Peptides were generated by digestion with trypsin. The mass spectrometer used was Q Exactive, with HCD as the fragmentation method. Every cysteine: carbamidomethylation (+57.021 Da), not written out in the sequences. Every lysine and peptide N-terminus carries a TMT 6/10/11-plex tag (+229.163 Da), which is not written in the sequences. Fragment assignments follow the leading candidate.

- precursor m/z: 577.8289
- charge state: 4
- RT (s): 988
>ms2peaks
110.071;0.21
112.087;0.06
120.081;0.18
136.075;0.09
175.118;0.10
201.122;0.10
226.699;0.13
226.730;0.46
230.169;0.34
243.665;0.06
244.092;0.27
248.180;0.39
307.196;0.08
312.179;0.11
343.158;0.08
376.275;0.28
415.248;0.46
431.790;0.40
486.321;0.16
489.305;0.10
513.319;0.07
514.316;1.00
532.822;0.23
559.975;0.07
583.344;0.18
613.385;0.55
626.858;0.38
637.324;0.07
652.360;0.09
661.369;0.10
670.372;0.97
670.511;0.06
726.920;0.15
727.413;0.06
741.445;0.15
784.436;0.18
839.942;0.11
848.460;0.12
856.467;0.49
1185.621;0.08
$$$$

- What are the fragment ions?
  IS internal = 201.12; intact tag = 230.17; QD internal = 244.09; VQD internal = 343.16; y1 = 376.28; b2 = 415.25; y3^2 = 431.79; a3 = 486.32; y4^2 = 489.31; b3 = 514.32; y5^2 = 532.82; y6^2 = 583.34; b4 = 613.39; y7^2 = 626.86; y8-18^2 = 661.37; y8^2 = 670.37; y9^2 = 726.92; y9^2 13C = 727.41; b5 = 741.45; y10^2 = 784.44; y11-17^2 = 839.94; y11^2 = 848.46; b6 = 856.47

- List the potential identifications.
  GQVVQDISSTSDEKK, 0.99

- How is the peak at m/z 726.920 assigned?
  m/z: 726.920 | Ion: y9^2 | Description: the last 9 residues (ISSTSDEKK), charge 2+

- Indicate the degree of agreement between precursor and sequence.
  m/z calculated: 577.8295. Resulting error: -1.1 ppm.

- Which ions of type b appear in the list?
  b2, b3, b4, b5 and b6.

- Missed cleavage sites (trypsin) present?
  Cleavage was missed after K14, for a total of 1.